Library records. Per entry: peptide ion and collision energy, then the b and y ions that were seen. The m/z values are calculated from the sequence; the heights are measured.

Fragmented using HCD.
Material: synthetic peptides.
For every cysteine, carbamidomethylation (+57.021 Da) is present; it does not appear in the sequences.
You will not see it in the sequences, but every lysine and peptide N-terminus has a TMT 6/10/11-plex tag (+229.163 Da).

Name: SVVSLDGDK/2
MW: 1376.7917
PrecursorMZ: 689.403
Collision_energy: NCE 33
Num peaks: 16
317.202 360 b1
376.276 999 y1
416.271 500 b2
491.303 30 y2
515.339 430 b3
548.324 749 y3
602.371 190 b4
663.351 190 y4
715.455 90 b5
776.435 80 y5
830.482 400 b6
863.467 240 y6
887.504 20 b7
962.536 160 y7
1002.531 240 b8
1061.604 70 y8

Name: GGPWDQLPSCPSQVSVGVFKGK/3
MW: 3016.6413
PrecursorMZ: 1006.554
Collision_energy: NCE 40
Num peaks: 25
287.192 110 b1
344.213 180 b2
376.276 340 y1
433.297 200 y2
469.315 30 y4^2
547.360 120 y6^2
596.895 40 y7^2
627.345 190 b4
640.411 80 y8^2
689.945 30 y9^2
742.372 999 b5
790.555 150 y3
846.016 100 y12^2
870.431 939 b6
937.624 230 y4
969.548 30 y14^2
983.515 659 b7
1036.692 60 y5
1080.568 30 b8
1093.713 350 y6
1167.600 50 b9
1192.782 100 y7
1279.814 280 y8
1327.630 60 b10
1378.882 60 y9

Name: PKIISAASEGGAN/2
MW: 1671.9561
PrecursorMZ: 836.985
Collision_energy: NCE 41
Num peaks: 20
133.061 613 y1
204.098 182 y2
261.119 34 y3
318.141 57 y4
327.223 11 b1
534.863 999 b6^2
570.381 772 b7^2
613.897 465 b8^2
678.419 170 b9^2
684.481 386 b2
706.929 272 b10^2
735.440 148 b11^2
770.959 11 b12^2
797.565 307 b3
910.649 182 b4
997.681 170 b5
1068.718 125 b6
1139.755 79 b7
1226.787 34 b8
1355.830 11 b9

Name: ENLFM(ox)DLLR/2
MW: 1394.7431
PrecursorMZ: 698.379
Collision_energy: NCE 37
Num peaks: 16
175.119 659 y1
288.203 60 y2
359.213 270 b1
401.287 999 y3
473.256 250 b2
516.314 100 y4
586.340 460 b3
663.349 20 y5
733.408 320 b4
810.418 20 y6
880.444 20 b5
923.502 20 y7
995.471 230 b6
1037.545 30 y8
1108.555 50 b7
1221.639 30 b8

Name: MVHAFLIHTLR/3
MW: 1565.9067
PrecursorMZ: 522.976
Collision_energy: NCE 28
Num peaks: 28
175.119 90 y1
263.658 190 y4^2
288.203 40 y2
299.173 999 b3^2
320.200 130 y5^2
334.691 999 b4^2
361.211 40 b1
376.742 90 y6^2
389.251 200 y3
408.225 899 b5^2
450.277 130 y7^2
460.279 290 b2
464.767 599 b6^2
485.795 160 y8^2
521.309 90 b7^2
526.310 709 y4
554.325 20 y9^2
589.839 70 b8^2
597.338 220 b3
639.394 539 y5
668.375 140 b4
696.905 20 b10^2
752.478 370 y6
815.444 70 b5
899.546 270 y7
928.528 70 b6
970.583 110 y8
1041.612 60 b7

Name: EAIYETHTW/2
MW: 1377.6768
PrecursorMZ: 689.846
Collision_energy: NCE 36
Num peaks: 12
205.097 150 y1
306.145 160 y2
359.213 250 b1
430.250 589 b2
443.204 70 y3
537.277 110 b7^2
543.334 999 b3
544.251 20 y4
587.801 180 b8^2
706.397 519 b4
835.440 859 b5
936.488 569 b6

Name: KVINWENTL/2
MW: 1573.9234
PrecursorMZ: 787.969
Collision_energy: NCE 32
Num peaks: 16
132.102 10 y1
233.150 90 y2
347.193 40 y3
457.315 300 b4^2
476.235 20 y4
550.355 270 b5^2
587.428 90 b1
614.876 949 b6^2
671.898 999 b7^2
686.497 80 b2
722.422 639 b8^2
799.581 130 b3
913.624 160 b4
1099.703 100 b5
1228.745 150 b6
1342.788 40 b7

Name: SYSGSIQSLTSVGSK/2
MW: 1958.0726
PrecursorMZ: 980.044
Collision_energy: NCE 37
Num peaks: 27
317.202 539 b1
376.276 999 y1
463.308 320 y2
480.266 350 b2
520.329 969 y3
567.298 290 b3
619.398 270 y4
624.319 220 b4
706.430 480 y5
711.351 759 b5
807.477 589 y6
824.435 390 b6
920.561 250 y7
952.494 569 b7
1007.593 420 y8
1039.526 370 b8
1135.652 360 y9
1152.610 220 b9
1248.736 110 y10
1253.657 210 b10
1335.768 60 y11
1340.690 110 b11
1392.790 110 y12
1439.758 110 b12
1479.822 110 y13
1583.811 60 b14
1642.885 50 y14

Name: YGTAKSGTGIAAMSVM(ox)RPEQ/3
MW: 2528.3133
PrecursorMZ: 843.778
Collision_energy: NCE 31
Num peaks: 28
147.076 235 y1
276.119 41 y2
373.172 459 y3
393.234 306 b1
450.255 102 b2
490.302 265 b5^2
529.273 102 y4
533.818 214 b6^2
551.303 71 b3
562.329 194 b7^2
612.853 296 b8^2
622.340 122 b4
641.364 662 b9^2
676.308 51 y5
697.906 897 b10^2
733.424 999 b11^2
768.943 816 b12^2
775.377 41 y6
834.463 632 b13^2
862.409 112 y7
877.979 408 b14^2
927.513 133 b15^2
993.449 82 y8
1001.031 51 b16^2
1064.486 92 y9
1069.051 82 y19^2
1135.523 133 y10
1305.629 41 y12

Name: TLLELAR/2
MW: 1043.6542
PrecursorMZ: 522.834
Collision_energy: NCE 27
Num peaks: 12
175.119 999 y1
246.156 40 y2
331.218 230 b1
359.240 859 y3
444.302 180 b2
488.283 80 y4
557.386 220 b3
601.367 110 y5
686.429 889 b4
714.451 170 y6
799.513 370 b5
870.550 410 b6

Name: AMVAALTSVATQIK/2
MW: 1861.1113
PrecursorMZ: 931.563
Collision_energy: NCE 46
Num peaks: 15
301.207 869 b1
376.276 759 y1
432.248 999 b2
489.360 220 y2
531.316 629 b3
602.353 799 b4
617.418 80 y3
673.390 589 b5
718.466 110 y4
786.474 160 b6
789.503 110 y5
887.522 60 b7
974.554 40 b8
1073.623 80 b9
1144.660 50 b10